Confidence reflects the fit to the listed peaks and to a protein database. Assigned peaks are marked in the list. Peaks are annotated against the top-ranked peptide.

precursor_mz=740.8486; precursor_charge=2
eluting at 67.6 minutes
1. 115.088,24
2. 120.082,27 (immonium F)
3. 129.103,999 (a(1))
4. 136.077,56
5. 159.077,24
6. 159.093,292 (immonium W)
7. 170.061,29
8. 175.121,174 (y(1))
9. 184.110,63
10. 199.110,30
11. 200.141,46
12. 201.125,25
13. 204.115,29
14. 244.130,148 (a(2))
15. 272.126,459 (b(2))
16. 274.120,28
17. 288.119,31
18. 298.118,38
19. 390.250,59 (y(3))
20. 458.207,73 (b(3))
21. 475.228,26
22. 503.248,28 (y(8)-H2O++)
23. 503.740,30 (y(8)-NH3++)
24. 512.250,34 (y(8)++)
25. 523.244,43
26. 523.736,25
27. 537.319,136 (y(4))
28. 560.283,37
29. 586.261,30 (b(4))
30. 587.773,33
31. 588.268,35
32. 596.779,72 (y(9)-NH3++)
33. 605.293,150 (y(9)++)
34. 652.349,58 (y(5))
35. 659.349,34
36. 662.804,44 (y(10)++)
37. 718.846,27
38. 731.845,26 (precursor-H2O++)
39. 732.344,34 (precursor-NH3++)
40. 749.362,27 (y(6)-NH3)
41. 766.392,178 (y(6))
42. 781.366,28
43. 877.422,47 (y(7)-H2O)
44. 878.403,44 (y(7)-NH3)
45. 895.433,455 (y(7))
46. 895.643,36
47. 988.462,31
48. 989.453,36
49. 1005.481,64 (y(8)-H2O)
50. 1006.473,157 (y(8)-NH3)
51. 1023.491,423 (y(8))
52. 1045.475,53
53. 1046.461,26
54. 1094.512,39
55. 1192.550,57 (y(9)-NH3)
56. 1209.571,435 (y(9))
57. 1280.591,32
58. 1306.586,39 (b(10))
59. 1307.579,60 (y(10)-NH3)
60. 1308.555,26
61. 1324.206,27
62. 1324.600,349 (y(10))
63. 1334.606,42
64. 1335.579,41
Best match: [Carbamidomethyl]-VDWQENDFSKR
Assignment confidence: 85%
Mods: carbamidomethylation on the N-terminus
Formula: C64H93N19O22
Share of listed intensity explained: 83%
Bond coverage: 9 of 10
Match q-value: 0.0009
Source protein: Acetyl-CoA carboxylase 1 (ACACA, Q13085)
Protein positions: 267-277
Species: Homo sapiens
Neutral mass: 1479.683 Da
Order not fixed by the main ion series: S9-K10

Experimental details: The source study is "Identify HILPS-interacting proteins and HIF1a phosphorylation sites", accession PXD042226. The sample analysed here came from Homo sapiens. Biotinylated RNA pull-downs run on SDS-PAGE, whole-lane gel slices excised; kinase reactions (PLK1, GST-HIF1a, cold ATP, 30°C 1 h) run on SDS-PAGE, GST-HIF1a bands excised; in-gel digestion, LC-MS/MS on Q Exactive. Experimental condition: material: RNA pull-down eluate; treatment: bait: biotinylated sense HILPS RNA. Digested with trypsin. The mass spectrometer used was Q Exactive, with HCD as the fragmentation method.